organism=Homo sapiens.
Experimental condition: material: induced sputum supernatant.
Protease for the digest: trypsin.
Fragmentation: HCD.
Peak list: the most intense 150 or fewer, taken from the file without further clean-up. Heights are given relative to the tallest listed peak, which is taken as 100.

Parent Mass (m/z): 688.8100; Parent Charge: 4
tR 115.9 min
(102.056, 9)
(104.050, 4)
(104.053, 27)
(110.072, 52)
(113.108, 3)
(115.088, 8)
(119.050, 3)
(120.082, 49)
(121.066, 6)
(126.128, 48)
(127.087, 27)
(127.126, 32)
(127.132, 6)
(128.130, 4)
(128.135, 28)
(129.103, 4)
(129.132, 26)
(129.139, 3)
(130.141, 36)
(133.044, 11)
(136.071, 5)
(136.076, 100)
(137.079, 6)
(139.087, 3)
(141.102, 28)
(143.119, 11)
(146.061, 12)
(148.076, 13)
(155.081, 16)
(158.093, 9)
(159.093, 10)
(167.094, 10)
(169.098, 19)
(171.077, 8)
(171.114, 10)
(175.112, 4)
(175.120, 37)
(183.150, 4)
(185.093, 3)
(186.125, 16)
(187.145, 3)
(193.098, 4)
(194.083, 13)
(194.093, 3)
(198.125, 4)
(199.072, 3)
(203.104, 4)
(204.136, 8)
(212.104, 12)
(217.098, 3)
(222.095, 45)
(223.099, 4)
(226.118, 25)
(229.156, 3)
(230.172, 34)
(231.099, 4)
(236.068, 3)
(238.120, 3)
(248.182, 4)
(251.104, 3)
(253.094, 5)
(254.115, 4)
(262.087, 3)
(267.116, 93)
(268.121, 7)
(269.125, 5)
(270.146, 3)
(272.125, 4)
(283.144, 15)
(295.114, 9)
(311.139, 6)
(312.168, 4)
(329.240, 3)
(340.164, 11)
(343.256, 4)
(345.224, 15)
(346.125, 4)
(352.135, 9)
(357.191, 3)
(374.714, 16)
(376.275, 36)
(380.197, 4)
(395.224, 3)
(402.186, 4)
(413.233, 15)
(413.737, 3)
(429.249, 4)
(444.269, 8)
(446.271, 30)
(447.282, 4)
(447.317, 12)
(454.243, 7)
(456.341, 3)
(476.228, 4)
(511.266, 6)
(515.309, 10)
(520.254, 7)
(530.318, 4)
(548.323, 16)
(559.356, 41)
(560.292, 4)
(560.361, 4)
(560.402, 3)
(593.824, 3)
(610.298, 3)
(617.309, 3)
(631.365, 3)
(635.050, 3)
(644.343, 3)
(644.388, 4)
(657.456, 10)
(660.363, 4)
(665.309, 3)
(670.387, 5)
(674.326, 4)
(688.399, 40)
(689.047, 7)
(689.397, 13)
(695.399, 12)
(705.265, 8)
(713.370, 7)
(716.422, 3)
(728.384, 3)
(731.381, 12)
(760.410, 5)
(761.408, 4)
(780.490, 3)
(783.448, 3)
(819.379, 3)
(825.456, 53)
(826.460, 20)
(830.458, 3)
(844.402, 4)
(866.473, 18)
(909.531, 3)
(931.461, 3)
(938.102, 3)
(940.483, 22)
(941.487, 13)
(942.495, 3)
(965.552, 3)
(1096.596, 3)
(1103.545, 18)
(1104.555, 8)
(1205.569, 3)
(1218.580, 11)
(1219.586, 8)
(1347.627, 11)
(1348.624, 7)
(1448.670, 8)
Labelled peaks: 175.120 -> y1+ +R | 345.224 -> y3+ +GL | 446.271 -> y4+ +T | 559.356 -> y5+ +I | 825.456 -> y7+ +HE | 413.233 -> y7++ | 940.483 -> y8+ +D | 1103.545 -> y9+ +Y | 1218.580 -> y10+ +D | 1347.627 -> y11+ +E | 1448.670 -> y12+ +T | 158.093 -> y1-NH3+ | 429.249 -> y4-NH3+ | 670.387 -> y6-H2O+ | 665.309 -> y11-H2O++ | 212.104 -> int. GPG | 269.125 -> int. GPGG | 346.125 -> int. TED | 102.056 -> Imm-E | 104.053 -> Imm-M | 110.072 -> Imm-H | 120.082 -> Imm-F | 136.076 -> Imm-Y | 137.079 -> Imm-Y M+1 | 413.737 -> y7++ M+1 | 560.361 -> y5+ M+1 | 826.460 -> y7+ M+1 | 941.487 -> y8+ M+1 | 942.495 -> y8+ M+2 | 1104.555 -> y9+ M+1 | 1219.586 -> y10+ M+1 | 1348.624 -> y11+ M+1
Sequence: [Acetyl]-M[Oxidation]YGPGGGKYFSTTEDYDHEITGLR (highly likely, 90%)
Theoretical neutral mass: 2751.2123 Da; Protein match: Pancreatic adenocarcinoma up-regulated factor (ZG16B, Q96DA0); Location: 19-42; Residues the ladder does not order: M1-T12, H18-E19, G22-L23